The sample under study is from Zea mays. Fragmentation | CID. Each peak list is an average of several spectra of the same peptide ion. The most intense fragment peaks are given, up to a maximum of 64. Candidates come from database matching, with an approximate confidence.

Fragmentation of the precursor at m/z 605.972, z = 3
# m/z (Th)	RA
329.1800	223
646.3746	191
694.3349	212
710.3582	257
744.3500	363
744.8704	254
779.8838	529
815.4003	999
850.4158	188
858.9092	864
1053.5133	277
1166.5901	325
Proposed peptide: VSAATGYIDYEKLEEK (confidence 0.90)
Modifications: none
Chemical formula: C81H126N18O29
Matched intensity: 73%
Cleavages seen: 7 of 15
Order not shown by the fragments: T5-Y7, D9-E11, K12-K16
Fragment annotation:
ion	m/z
y(5)	646.3746
y(8)	1053.5133
y(9)	1166.5901
y(13) 2+	779.8838
y(14) 2+	815.4003
y(15) 2+	858.9092
b(4)	329.1800